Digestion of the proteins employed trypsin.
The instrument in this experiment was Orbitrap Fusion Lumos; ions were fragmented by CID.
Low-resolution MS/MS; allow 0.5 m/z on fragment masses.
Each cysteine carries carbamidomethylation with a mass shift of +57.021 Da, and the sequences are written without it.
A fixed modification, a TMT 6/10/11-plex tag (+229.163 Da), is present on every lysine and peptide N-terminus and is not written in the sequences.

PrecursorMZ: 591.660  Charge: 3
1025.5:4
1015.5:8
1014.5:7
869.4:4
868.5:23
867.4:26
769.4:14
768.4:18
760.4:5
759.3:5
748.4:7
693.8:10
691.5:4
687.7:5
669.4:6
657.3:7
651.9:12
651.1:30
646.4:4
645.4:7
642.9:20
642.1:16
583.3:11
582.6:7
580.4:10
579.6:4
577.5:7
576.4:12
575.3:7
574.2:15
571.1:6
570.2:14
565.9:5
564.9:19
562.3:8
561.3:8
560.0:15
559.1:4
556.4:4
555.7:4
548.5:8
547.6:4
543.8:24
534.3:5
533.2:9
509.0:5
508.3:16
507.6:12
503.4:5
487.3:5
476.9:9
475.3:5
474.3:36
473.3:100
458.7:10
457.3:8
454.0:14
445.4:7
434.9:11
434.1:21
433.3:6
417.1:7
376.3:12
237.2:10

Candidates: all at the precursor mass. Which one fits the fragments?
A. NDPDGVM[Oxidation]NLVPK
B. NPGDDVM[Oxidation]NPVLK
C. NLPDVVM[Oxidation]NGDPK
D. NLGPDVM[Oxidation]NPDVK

NLPDVVM[Oxidation]NGDPK, candidate C. Ion types: b and y; matched: 4 for A, 2 for B, 12 for C and 5 for D.

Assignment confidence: 99%
Fragment matches:
473.3: y2
474.3: y2 M+1
651.1: b10^2+
867.4: b6
543.8: y8-18^2+
434.1: b6^2+
564.9: b8^2+
768.4: b5
508.3: b7^2+
454.0: y6^2+
570.2: y3-18
376.3: y1
237.2: y2^2+
457.3: b2
645.4: y4
1014.5: b7
571.1: y3-18 M+1
669.4: b4
759.3: y5
503.4: y7^2+